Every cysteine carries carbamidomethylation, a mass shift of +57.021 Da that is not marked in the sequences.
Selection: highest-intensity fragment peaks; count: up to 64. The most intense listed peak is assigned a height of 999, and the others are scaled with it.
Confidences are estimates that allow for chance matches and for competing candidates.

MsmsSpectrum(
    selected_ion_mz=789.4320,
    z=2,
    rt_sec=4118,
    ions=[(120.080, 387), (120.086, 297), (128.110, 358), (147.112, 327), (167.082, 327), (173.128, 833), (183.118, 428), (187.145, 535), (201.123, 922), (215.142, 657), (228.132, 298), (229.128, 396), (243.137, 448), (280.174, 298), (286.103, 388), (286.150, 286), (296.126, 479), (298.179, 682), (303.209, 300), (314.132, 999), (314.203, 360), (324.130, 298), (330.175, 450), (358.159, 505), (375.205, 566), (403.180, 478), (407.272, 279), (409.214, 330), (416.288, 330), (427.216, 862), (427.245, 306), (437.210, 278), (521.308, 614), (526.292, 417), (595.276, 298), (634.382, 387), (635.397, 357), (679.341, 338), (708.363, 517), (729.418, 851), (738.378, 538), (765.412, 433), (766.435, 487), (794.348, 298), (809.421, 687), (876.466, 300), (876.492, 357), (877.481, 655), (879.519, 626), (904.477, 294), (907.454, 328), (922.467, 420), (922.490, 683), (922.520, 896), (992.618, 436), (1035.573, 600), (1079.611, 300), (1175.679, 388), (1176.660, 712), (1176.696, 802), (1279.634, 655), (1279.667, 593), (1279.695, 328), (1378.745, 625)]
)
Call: VTSDPSLLMLNFLK
Confidence: 0.90
Modified residues: none
Monoisotopic mass: 1576.8535 Da
Explained intensity: 14%
Bonds covered: 5 of 13
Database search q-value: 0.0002
Measured neutral mass: 1576.849 Da
Ions assigned: 120.080 = imm(F) | 147.112 = y1 | 173.128 = a2 | 201.123 = b2 | 403.180 = b4 | 521.308 = y4 | 634.382 = y5 | 1175.679 = y10

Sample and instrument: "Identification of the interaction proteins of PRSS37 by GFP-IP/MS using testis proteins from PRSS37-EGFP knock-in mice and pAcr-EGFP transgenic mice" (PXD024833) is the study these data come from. The sample was taken from Mus musculus. The study seeks interaction partners of the testis serine protease PRSS37. GFP immunoprecipitations from testis lysates of PRSS37-EGFP knock-in heterozygous mice (three) were compared with those from pAcr-EGFP transgenic mice (three), which served as negative controls for nonspecific binding to anti-GFP beads. Sample conditions: material: testis; genotype: PRSS37-EGFP knock-in heterozygous; extract: anti-GFP immunoprecipitation. The proteins were cleaved with trypsin. The mass spectrometer used for acquisition was TripleTOF 5600.